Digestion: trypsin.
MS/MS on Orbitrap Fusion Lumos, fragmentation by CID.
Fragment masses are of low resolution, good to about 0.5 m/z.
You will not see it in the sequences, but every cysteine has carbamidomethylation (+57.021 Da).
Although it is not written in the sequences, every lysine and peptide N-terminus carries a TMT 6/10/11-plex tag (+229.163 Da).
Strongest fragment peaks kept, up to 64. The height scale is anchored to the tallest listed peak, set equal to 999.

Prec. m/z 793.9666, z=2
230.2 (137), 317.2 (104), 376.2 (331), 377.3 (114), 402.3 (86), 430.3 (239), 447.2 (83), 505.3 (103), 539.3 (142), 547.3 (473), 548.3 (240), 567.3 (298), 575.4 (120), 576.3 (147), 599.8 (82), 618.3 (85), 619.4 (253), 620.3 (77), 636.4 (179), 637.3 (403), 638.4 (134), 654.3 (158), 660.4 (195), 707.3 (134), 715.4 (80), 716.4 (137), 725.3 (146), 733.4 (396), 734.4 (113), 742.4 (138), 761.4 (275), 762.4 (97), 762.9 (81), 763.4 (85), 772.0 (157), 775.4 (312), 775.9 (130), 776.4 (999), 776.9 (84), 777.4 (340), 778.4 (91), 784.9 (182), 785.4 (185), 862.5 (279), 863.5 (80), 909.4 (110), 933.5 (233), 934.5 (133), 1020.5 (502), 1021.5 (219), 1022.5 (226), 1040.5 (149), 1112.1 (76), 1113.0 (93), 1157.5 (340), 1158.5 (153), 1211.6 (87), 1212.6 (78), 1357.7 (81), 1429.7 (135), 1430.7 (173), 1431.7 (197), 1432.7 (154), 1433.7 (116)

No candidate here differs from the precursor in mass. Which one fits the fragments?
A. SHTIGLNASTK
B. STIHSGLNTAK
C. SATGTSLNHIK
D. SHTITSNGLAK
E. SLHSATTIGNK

E fits best.

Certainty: confident
Fragment annotation: 1020.5 -> y8, 547.3 -> y3, 1157.5 -> y9, 376.2 -> y1, 567.3 -> b3, 862.5 -> y6, 761.4 -> y5, 430.3 -> b2, 933.5 -> y7, 1022.5 -> b8-H2O, 1021.5 -> y8 isotope, 660.4 -> y4, 784.9 -> precursor-H2O^2, 636.4 -> b4-H2O, 654.3 -> b4, 1158.5 -> y9 isotope, 1040.5 -> b8, 725.3 -> b5, 539.3 -> a3, 707.3 -> b5-H2O, 934.5 -> y7 isotope, 377.3 -> y1 isotope, 909.4 -> b7-H2O, 317.2 -> b1, 762.4 -> y5 isotope, 1211.6 -> b10, 402.3 -> a2, 863.5 -> y6 isotope, 1212.6 -> b10 isotope